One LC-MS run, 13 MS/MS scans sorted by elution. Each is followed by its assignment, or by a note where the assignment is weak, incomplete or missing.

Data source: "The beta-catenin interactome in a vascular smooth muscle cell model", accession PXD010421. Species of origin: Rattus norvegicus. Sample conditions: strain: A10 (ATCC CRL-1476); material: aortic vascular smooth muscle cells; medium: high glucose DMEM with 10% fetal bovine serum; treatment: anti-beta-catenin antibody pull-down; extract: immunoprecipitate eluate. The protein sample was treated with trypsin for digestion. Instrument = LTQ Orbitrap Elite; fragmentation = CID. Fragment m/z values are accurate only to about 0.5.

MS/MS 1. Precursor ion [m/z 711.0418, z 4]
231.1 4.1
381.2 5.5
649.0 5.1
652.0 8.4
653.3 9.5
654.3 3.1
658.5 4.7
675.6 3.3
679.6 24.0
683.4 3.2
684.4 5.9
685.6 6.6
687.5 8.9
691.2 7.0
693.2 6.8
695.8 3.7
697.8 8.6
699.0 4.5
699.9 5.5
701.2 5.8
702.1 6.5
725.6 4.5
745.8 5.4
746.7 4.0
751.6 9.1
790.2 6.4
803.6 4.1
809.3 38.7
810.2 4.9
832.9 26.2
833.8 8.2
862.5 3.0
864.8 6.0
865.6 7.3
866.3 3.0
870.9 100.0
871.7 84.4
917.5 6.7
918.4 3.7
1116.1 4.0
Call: TENAGDQHGGGGGGGSGAAGGGGGENYDDPHK at M+1
Conf.: 55%
Could also be: TEN(+0.98)AGDQHGGGGGGGSGAAGGGGGENYDDPHK, probability 10%; TENAGDQHGGGGGGGSGAAGGGGGEN(+0.98)YDDPHK, probability 5%
Fragment assignments for the leading candidate:
| m/z | ion |
|---|---|
| 231.1 | b2 |
| 381.2 | y3 |
| 652.0 | y13(2+) |
| 687.5 | y14(2+) |
| 751.6 | y16(2+) |
| 809.3 | y28(3+) |
| 832.9 | y29(3+) |
| 870.9 | y30(3+) |

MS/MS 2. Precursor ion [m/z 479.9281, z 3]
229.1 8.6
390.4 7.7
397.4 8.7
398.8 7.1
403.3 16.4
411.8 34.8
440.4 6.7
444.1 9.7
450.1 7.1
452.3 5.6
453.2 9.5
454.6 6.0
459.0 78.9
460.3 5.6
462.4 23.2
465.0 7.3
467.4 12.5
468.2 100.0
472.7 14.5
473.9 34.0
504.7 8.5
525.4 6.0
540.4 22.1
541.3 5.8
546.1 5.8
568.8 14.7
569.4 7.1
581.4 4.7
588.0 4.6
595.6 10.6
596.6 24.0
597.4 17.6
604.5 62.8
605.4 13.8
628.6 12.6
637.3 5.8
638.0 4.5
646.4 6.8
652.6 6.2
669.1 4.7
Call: (+57.02)-EDSVKPGAHLTVK
Conf.: 40%
Could also be: ED(+57.02)SVKPGAHLTVK, probability 15%; E(+57.02)DSVKPGAHLTVK, probability 15%; EDSVKPGAH(+57.02)LTVK, probability 5%
Fragment assignments for the leading candidate:
| m/z | ion |
|---|---|
| 229.1 | y2-NH3 |
| 411.8 | y8(2+) |
| 460.3 | y4 |
| 473.9 | prec-H2O(3+) |
| 525.4 | y10(2+) |
| 568.8 | y11(2+) |
| 596.6 | b11(2+) |
| 646.4 | b12(2+) |

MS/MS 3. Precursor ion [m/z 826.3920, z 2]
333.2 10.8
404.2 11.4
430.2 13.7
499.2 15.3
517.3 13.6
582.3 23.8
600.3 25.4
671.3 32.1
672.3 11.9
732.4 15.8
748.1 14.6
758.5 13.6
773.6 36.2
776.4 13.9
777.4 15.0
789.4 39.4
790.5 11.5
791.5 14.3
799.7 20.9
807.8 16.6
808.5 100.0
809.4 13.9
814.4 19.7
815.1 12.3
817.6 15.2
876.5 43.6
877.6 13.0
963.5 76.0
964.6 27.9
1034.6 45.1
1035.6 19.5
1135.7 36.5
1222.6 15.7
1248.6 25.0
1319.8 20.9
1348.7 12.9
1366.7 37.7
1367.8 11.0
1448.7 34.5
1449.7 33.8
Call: (+57.02)-VEGSSTASSGSQLAEGK
Conf.: 70%
Could also be: VE(+57.02)GSSTASSGSQLAEGK, probability 10%
Fragment assignments for the leading candidate:
| m/z | ion |
|---|---|
| 333.2 | y3 |
| 404.2 | y4 |
| 430.2 | b4 |
| 499.2 | b5-H2O |
| 517.3 | b5 or y5 |
| 600.3 | b6-H2O |
| 671.3 | b7-H2O |
| 672.3 | b7-H2O isotope |
| 732.4 | y7 |
| 758.5 | b8-H2O |
| 776.4 | b8 |
| 789.4 | y8 |
| 790.5 | y8 isotope |
| 817.6 | prec-H2O(2+) |
| 876.5 | y9 |
| 877.6 | y9 isotope |
| 963.5 | y10 |
| 964.6 | y10 isotope |
| 1034.6 | y11 |
| 1035.6 | y11 isotope |
| 1135.7 | y12 |
| 1222.6 | y13 |
| 1248.6 | b13 |
| 1319.8 | b14 |
| 1348.7 | y15-H2O |
| 1366.7 | y15 |
| 1367.8 | y15 isotope |
| 1448.7 | b15 |
| 1449.7 | b15 isotope |

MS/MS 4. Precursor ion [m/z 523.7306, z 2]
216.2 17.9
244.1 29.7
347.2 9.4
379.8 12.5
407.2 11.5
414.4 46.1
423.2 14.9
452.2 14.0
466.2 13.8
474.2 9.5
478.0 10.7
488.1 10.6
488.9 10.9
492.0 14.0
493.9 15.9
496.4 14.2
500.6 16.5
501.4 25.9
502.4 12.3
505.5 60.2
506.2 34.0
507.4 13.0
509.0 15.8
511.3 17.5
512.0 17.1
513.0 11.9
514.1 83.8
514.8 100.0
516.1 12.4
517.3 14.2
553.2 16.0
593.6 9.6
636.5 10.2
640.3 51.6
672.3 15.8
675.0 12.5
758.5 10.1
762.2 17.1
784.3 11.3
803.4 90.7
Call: (+57.02)-DAYSSFGSR
Conf.: 40%
Could also be: D(+57.02)AYSSFGSR, probability 15%
Fragment assignments for the leading candidate:
| m/z | ion |
|---|---|
| 216.2 | a2 |
| 244.1 | b2 |
| 407.2 | b3 |
| 466.2 | y4 |
| 514.8 | prec-H2O(2+) |
| 553.2 | y5 |
| 640.3 | y6 |
| 803.4 | y7 |

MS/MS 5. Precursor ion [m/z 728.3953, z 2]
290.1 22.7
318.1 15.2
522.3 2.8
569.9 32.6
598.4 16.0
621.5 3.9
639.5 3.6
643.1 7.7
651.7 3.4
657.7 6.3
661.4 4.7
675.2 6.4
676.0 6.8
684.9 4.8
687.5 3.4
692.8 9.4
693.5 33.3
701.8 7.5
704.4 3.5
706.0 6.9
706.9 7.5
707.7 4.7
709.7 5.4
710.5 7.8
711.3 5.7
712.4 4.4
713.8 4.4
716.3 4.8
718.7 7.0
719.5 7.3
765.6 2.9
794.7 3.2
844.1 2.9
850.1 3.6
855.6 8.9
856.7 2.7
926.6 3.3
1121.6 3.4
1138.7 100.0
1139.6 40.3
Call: (+57.02)-LFPDAPLALEANK
Conf.: 35%
Could also be: none found
Fragment assignments:
| m/z | ion |
|---|---|
| 290.1 | a2 |
| 318.1 | b2 |
| 569.9 | y11(2+) |
| 719.5 | prec-H2O(2+) |
| 855.6 | y8 |
| 856.7 | y8 isotope |
| 926.6 | y9 |
| 1121.6 | y11-NH3 |
| 1138.7 | y11 |
| 1139.6 | y11 isotope |

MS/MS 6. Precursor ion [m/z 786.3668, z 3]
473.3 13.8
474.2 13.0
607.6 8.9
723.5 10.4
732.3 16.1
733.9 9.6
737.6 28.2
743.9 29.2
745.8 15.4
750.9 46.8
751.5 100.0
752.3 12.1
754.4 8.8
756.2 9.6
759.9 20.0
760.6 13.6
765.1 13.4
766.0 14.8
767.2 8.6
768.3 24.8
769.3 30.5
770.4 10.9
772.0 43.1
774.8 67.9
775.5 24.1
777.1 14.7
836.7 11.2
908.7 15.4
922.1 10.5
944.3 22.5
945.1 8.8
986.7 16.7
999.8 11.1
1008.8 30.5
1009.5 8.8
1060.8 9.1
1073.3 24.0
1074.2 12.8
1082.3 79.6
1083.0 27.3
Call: GHFEAFGTLTDC(+57.02)VVVVNPQTK with a calcium ion in place of two protons (+37.947 Da); the site is not settled
Conf.: 35%
Could also be: none found
Fragment assignments:
| m/z | ion |
|---|---|
| 473.3 | y4 |
| 737.6 | b13(2+) |
| 756.2 | y13(2+) |
| 768.3 | y7-NH3 |
| 836.7 | b15(2+) |
| 908.7 | y16(2+) |
| 944.3 | y17(2+) |
| 1008.8 | y18(2+) |
| 1082.3 | y19(2+) |

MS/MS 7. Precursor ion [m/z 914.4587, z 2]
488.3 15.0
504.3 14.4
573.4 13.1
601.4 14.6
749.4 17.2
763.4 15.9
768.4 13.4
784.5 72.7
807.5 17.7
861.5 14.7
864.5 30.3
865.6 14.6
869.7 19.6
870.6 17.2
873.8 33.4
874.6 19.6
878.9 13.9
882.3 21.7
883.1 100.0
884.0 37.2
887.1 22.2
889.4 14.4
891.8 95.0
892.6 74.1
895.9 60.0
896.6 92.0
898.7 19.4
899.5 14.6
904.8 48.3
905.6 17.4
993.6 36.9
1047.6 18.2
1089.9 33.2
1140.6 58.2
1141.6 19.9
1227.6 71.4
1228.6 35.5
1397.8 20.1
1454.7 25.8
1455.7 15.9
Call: LFIGGLSFETTDD(+57.02)SLR
Conf.: 35%
Could also be: LFIGGLSFETTD(+57.02)DSLR, probability 35%
Fragment assignments for the leading candidate:
| m/z | ion |
|---|---|
| 488.3 | b5 |
| 573.4 | a6 |
| 601.4 | b6 |
| 763.4 | y6 |
| 784.5 | y14(2+) |
| 807.5 | a8 |
| 864.5 | y7 |
| 865.6 | y7 isotope |
| 993.6 | y8 |
| 1047.6 | b10-H2O |
| 1140.6 | y9 |
| 1141.6 | y9 isotope |
| 1227.6 | y10 |
| 1228.6 | y10 isotope |
| 1397.8 | y12 |
| 1454.7 | y13 |
| 1455.7 | y13 isotope |

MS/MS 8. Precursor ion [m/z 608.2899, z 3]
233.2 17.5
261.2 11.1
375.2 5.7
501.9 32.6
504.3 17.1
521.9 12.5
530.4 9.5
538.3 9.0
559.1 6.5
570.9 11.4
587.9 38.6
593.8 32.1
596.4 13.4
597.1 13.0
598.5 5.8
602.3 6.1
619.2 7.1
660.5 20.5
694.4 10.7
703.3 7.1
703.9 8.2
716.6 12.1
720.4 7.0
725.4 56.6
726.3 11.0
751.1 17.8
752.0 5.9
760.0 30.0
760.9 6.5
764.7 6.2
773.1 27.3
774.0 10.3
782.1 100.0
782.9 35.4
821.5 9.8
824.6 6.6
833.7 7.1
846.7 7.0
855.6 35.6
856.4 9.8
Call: LFIGGLSFETTDESLR plus a calcium ion in place of two protons (+37.947 Da), site not determined
Conf.: 90%
Could also be: none found
Fragment assignments:
| m/z | ion |
|---|---|
| 233.2 | a2 |
| 261.2 | b2 |
| 375.2 | y3 |
| 501.9 | b9(2+) |
| 504.3 | y4 |
| 593.8 | b11-H2O(2+) |
| 619.2 | y5 |
| 660.5 | b12(2+) or a7 |
| 703.3 | y6-NH3 |
| 720.4 | y6 |
| 773.1 | y14-H2O(2+) |
| 782.1 | y14(2+) |
| 821.5 | y7 |
| 855.6 | y15(2+) |

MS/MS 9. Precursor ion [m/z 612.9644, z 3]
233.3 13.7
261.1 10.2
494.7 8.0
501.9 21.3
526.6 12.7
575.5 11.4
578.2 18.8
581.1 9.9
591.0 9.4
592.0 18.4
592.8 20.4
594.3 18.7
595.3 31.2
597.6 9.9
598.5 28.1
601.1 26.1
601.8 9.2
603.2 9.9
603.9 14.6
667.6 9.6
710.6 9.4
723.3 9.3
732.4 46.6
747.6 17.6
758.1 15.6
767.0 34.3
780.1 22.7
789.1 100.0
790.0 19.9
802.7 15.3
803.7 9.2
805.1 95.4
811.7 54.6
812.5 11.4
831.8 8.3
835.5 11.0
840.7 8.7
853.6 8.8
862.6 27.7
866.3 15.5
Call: LFIGGLSFETTEESLR with a potassium ion in place of a proton (+37.956 Da); the site is not settled
Conf.: 40%
Could also be: none found
Fragment assignments:
| m/z | ion |
|---|---|
| 261.1 | b2 |
| 501.9 | y8(2+) or b9(2+) |
| 575.5 | y9(2+) |
| 603.2 | b11(2+) |
| 667.6 | b12(2+) |
| 732.4 | y13(2+) |
| 789.1 | y14(2+) |
| 831.8 | b15(2+) |
| 835.5 | b8 or y7 |
| 862.6 | y15(2+) |

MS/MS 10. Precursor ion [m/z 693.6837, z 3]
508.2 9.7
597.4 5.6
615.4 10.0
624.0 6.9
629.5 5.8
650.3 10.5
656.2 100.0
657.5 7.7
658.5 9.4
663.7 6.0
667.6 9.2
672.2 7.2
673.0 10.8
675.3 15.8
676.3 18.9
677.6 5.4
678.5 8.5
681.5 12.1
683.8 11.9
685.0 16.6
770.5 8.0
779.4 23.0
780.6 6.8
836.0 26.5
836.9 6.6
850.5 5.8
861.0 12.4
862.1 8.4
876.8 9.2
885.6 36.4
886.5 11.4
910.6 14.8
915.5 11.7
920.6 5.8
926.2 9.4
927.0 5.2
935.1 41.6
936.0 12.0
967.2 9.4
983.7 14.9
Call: LPVVIGGLLDVDC(+57.02)SEDVIK plus a calcium ion in place of two protons (+37.947 Da), site not determined
Conf.: 40%
Could also be: none found
Fragment assignments:
| m/z | ion |
|---|---|
| 508.2 | b10(2+) |
| 615.4 | b12(2+) |
| 779.4 | y14(2+) |
| 836.0 | y15(2+) |
| 850.5 | y7 |
| 861.0 | b16(2+) |
| 885.6 | y16(2+) |
| 910.6 | b17(2+) |
| 935.1 | y17(2+) |
| 967.2 | b18(2+) |
| 983.7 | y18(2+) |

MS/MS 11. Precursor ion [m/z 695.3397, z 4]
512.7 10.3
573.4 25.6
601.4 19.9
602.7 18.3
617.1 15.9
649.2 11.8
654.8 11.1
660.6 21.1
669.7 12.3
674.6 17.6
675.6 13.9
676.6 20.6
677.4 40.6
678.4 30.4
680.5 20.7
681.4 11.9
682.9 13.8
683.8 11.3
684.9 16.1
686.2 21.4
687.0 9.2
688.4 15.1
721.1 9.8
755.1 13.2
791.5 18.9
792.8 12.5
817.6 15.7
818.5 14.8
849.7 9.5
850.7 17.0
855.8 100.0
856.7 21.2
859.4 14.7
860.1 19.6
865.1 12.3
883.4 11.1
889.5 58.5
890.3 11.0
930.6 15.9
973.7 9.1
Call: unassigned

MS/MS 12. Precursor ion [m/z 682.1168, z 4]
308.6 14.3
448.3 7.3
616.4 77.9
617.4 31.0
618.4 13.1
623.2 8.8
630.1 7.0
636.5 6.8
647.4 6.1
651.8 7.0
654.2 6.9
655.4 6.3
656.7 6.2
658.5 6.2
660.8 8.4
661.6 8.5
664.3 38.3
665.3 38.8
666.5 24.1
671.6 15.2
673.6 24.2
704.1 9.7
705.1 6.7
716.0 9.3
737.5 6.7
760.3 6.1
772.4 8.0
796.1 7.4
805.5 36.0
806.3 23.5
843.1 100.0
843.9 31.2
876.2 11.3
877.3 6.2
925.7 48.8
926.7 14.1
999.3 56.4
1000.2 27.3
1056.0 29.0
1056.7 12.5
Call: unassigned

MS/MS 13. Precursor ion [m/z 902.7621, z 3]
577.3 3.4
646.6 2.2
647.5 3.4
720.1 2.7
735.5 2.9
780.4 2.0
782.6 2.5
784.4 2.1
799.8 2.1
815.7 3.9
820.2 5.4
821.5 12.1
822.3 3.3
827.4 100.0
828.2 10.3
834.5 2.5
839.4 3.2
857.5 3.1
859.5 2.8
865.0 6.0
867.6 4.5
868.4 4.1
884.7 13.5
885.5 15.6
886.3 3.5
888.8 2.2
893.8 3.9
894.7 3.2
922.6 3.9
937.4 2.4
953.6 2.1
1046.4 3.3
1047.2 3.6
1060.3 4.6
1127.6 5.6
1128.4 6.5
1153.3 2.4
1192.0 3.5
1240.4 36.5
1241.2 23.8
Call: NLPQYVSNELLEEAFSVFGQVER, carrying a calcium ion in place of two protons (+37.947 Da) at an undetermined site
Conf.: 40%
Could also be: none found
Fragment assignments:
| m/z | ion |
|---|---|
| 735.5 | y6 |
| 834.5 | y7 |
| 884.7 | b15-H2O(2+) |
| 1127.6 | y19(2+) |
| 1240.4 | y21(2+) |